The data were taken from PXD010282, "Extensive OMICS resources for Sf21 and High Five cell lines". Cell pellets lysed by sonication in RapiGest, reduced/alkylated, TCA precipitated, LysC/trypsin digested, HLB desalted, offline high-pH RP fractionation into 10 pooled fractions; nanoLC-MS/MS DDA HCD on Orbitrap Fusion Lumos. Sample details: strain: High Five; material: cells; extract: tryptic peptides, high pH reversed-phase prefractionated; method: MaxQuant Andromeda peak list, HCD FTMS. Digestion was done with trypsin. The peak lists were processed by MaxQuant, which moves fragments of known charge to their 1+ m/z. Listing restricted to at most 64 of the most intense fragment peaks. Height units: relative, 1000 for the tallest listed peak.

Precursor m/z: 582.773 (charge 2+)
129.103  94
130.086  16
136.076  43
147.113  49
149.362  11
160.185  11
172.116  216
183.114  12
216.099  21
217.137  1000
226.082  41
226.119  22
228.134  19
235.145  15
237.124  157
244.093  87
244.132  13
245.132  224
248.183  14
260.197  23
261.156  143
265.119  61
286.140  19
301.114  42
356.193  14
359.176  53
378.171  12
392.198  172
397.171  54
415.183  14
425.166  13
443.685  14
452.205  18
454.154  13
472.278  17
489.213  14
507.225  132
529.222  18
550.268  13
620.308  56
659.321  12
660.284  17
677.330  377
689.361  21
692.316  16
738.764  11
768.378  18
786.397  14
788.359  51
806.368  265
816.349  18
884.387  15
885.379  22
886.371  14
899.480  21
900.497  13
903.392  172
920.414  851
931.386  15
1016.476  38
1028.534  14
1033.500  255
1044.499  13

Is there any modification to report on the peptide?
Negative.

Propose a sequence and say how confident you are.
MLNEGLDMNK - 0.99

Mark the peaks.
y1 (147.113) | y2 (261.156) | y3 (392.198) | y4 (507.225) | y5 (620.308) | y6 (677.330) | y7 (806.368) | y8 (920.414) | y9 (1033.500) | b2 (245.132) | b3 (359.176) | y1-H2O (129.103) | y1-NH3 (130.086) | y2-NH3 (244.132) | y4-H2O (489.213) | y6-H2O (659.321) | y7-H2O (788.359) | y8-NH3 (903.392) | y9-NH3 (1016.476) | a2 (217.137) | NE-CO internal (216.099) | NE-H2O internal (226.082) | LN internal (228.134) | NE internal (244.093) | GLD internal (286.140) | NEG internal (301.114) | EGLD internal (415.183)

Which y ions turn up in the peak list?
y1, y2, y3, y4, y5, y6, y7, y8 and y9.